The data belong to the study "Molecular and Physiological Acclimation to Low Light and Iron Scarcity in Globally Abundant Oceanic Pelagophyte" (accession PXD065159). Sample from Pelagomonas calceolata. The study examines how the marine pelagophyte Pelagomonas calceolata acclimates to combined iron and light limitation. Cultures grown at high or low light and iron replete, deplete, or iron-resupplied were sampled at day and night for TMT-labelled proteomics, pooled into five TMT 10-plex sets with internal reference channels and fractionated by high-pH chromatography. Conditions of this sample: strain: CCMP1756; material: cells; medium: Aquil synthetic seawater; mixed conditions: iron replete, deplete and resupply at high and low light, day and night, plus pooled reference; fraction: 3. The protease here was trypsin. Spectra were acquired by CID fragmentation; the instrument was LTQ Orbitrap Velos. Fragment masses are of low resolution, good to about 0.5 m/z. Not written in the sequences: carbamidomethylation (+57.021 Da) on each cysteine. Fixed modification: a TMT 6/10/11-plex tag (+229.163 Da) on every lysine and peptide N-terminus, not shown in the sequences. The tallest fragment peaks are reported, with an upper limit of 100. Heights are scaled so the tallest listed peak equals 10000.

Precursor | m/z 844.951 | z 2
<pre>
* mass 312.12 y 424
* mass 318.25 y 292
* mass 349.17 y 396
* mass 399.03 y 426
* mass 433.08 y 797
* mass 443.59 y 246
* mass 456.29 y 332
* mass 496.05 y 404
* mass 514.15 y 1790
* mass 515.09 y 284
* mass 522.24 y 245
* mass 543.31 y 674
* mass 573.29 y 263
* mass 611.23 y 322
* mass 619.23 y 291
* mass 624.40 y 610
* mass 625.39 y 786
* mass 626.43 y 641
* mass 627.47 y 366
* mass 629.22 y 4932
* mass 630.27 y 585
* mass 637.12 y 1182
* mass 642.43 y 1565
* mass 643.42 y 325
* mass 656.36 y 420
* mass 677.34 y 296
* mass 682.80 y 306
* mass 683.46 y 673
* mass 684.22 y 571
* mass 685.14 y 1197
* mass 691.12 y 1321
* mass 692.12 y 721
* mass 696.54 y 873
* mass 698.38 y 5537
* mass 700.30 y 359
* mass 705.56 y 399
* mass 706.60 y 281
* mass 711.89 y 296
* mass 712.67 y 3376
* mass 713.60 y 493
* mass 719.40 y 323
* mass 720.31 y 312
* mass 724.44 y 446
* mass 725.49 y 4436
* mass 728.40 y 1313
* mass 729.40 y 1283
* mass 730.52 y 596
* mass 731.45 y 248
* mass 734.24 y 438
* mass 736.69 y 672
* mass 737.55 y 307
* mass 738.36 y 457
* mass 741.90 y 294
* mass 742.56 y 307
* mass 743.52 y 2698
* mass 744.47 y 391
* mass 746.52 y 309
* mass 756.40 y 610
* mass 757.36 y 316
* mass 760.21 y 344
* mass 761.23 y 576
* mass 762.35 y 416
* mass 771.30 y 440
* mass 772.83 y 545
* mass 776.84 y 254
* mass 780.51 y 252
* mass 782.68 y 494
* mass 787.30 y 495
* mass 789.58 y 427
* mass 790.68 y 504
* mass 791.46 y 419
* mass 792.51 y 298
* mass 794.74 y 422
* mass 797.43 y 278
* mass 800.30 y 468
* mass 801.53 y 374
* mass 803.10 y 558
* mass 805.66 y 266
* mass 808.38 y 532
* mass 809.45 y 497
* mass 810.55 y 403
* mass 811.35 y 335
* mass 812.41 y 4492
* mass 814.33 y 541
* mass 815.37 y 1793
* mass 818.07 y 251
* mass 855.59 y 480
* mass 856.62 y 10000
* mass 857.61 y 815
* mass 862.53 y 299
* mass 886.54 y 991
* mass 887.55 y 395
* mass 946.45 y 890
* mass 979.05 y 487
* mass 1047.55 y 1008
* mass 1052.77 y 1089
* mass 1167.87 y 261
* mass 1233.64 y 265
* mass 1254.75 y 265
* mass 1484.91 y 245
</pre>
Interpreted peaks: 856.62 b6; 725.49 b5-H2O; 743.52 b5; 815.37 y7-H2O; 642.43 b4; 637.12 y5; 1052.77 b8; 1047.55 y9; 946.45 y8; 857.61 b6 13C; 543.31 b3; 624.40 b4-H2O; 744.47 b5 13C; 456.29 b2; 643.42 b4 13C; 619.23 y5-H2O; 1254.75 b10; 1233.64 y11; 1167.87 b9; 1484.91 b12; 522.24 y4
Candidate: LLSVTLPVDSDDW
Confidence: confident
Modified residues: only the fixed ones
Calculated mass: 1687.8872 Da
Explained intensity: 34%
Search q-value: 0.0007
Source protein: PIH1D1/2/3 CS-like domain-containing protein (PECAL_3P27630, A0A8J2SLQ7)
Position in protein: 171-183
Taxon: Pelagomonas calceolata
Measured neutral mass: 1687.887 Da
Residues the ladder does not order: L1-L2, P7-V8